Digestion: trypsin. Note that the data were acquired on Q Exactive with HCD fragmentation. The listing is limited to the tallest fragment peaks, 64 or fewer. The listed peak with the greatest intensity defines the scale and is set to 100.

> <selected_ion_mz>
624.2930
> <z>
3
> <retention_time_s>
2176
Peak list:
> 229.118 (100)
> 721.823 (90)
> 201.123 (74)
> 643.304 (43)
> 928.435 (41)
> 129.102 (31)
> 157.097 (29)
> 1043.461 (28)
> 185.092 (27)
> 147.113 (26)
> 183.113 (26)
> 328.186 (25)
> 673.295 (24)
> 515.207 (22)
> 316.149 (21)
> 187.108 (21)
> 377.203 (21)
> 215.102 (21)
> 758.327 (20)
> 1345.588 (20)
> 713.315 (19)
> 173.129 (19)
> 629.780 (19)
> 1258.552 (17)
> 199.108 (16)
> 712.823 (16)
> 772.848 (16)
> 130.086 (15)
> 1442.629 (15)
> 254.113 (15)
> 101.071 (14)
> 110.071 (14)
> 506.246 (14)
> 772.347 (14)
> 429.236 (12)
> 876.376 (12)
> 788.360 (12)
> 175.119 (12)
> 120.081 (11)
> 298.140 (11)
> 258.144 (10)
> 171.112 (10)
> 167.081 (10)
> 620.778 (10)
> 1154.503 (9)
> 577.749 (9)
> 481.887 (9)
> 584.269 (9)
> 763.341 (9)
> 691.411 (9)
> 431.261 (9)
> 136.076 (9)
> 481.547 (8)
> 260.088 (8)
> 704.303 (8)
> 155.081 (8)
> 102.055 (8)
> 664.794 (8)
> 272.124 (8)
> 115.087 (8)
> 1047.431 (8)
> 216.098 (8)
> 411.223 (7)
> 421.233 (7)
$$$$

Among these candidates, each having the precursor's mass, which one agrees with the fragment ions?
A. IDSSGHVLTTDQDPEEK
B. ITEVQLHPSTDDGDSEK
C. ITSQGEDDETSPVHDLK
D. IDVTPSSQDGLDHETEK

Answer D: IDVTPSSQDGLDHETEK. Matched b and y ion counts: 3 for A, 2 for B, 1 for C and 17 for D.

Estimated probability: 99%
Annotation:
ion	m/z
imm(Q)	101.071
imm(E)	102.055
imm(H)	110.071
y1-H2O+	129.102
y1-NH3+	130.086
y1+	147.113
int PS-CO	157.097
int PS-H2O	167.081
int GL	171.112
int PS	185.092
int DV-CO	187.108
int TP	199.108
a2+	201.123
int DV	215.102
int SQ	216.098
b2+	229.118
int PSS-H2O	254.113
y2-H2O+	258.144
int PSS	272.124
int DVT-H2O	298.140
int DVT	316.149
b3+	328.186
y3+	377.203
b4-H2O+	411.223
b4+	429.236
y4+	506.246
int PSSQD	515.207
y10-NH3++	577.749
y11-H2O++	620.778
y11++	629.780
y5+	643.304
y12++	673.295
y13-H2O++	712.823
y13-NH3++	713.315
y13++	721.823
y6+	758.327
y14-H2O++	763.341
y14++	772.347
y14++ isotope	772.848
y8+	928.435
y9+	1043.461
y10-NH3+	1154.503
y11+	1258.552
y12+	1345.588
y13+	1442.629